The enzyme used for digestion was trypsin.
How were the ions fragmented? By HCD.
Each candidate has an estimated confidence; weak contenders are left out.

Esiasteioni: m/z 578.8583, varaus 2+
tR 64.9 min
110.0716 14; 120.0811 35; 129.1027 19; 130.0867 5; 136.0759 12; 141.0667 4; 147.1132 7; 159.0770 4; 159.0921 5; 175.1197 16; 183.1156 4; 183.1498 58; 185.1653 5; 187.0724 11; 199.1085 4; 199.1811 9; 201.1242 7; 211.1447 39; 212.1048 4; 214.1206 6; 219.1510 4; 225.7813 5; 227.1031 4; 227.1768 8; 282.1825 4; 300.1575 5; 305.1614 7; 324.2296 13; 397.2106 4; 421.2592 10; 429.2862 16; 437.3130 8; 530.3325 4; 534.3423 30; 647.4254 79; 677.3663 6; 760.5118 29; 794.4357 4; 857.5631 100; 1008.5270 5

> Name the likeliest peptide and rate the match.
ADIPIIIVFR (very strong)

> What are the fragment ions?
ion	m/z
immonium F	120.0811
a2	159.0770
y1	175.1197
internal-IP-CO	183.1498
b2	187.0724
internal-II-CO	199.1811
internal-IP	211.1447
internal-II	227.1768
b3	300.1575
y2-NH3	305.1614
internal-IPI	324.2296
b4	397.2106
y3	421.2592
y7++	429.2862
internal-IPII	437.3130
y4	534.3423
y5	647.4254
y6	760.5118
y7	857.5631